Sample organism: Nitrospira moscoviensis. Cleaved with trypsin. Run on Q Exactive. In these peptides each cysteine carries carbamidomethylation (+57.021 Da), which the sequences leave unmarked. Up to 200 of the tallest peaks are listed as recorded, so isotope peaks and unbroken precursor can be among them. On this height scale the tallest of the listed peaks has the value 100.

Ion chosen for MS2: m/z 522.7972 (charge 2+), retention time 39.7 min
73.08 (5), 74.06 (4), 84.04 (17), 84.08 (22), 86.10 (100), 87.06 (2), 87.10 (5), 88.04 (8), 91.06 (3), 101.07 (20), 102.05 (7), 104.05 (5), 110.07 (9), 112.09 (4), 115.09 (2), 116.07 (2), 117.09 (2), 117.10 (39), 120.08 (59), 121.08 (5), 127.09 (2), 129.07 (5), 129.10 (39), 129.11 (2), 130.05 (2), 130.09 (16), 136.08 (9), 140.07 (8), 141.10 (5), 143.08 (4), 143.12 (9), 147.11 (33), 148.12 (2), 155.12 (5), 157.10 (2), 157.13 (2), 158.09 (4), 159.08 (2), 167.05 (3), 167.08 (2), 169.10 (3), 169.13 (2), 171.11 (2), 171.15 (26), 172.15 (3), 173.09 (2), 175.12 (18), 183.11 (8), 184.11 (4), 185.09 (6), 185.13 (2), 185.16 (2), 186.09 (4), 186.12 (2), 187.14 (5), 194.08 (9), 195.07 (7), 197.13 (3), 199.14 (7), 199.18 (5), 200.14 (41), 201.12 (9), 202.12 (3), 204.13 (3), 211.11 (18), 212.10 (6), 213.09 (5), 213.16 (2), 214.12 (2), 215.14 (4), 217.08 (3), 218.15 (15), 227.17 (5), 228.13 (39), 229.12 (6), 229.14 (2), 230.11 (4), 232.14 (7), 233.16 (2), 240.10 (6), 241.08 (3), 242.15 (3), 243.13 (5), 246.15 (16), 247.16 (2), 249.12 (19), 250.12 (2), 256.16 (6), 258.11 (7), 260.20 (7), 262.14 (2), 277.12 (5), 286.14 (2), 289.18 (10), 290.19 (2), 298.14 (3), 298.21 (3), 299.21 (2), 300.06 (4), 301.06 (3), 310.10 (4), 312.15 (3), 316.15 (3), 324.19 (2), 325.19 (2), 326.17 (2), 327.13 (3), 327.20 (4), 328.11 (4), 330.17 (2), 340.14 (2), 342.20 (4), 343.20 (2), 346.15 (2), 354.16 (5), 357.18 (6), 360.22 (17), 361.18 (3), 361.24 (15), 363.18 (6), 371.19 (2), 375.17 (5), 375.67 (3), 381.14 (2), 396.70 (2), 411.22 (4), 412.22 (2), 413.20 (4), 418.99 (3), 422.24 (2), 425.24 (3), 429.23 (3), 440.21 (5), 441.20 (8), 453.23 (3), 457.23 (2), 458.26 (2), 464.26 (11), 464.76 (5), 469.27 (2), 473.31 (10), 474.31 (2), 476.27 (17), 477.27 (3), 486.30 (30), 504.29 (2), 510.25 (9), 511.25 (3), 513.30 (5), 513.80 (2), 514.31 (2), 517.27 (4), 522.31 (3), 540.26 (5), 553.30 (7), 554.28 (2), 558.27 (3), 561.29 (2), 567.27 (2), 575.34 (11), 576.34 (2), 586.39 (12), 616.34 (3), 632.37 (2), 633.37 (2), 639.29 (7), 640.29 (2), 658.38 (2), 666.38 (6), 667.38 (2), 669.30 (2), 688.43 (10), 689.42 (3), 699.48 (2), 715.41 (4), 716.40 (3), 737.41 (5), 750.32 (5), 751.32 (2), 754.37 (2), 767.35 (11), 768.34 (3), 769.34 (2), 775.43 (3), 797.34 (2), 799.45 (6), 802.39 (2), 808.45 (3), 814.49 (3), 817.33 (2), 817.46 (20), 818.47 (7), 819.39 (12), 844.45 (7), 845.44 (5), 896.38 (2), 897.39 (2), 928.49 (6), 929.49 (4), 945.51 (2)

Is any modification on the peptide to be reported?
No, nothing to report.

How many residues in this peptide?
Residues: 9.

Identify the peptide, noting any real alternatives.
{"VQELVDTLK": "99%"}

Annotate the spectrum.
74.06 = immonium T | 84.04 = immonium E-18 | 84.08 = immonium K-17 | 86.10 = immonium L/I | 87.10 = immonium L/I iso1 | 88.04 = immonium D | 101.07 = immonium Q | 102.05 = immonium E | 129.10 = y1-18 | 130.09 = y1-17 | 147.11 = y1 | 148.12 = y1 iso1 | 200.14 = a2 | 211.11 = b2-17 | 228.13 = b2 | 229.14 = b2 iso1 | 260.20 = y2 | 298.14 = internal VDT-18 | 312.15 = internal DTL-18 | 316.15 = internal VDT | 324.19 = internal ELV-18 | 330.17 = internal DTL | 340.14 = b3-17 | 342.20 = internal ELV | 357.18 = b3 | 361.24 = y3 | 371.19 = internal QEL | 429.23 = internal LVDT | 453.23 = b4-17 | 457.23 = internal ELVD | 458.26 = y4-18 | 464.26 = y8-18^2+ | 464.76 = y8-18^2+ iso1 | 476.27 = y4 | 477.27 = y4 iso1 | 575.34 = y5 | 576.34 = y5 iso1 | 799.45 = y7-18 | 817.46 = y7 | 818.47 = y7 iso1 | 928.49 = y8-17 | 929.49 = y8-17 iso1 | 945.51 = y8
Probably mixed in: QTDLLIAAAK (2+, m/z 522.31): 218.15 = y2 | 230.11 = b2 | 289.18 = y3 | 360.22 = y4 | 473.31 = y5 | 586.39 = y6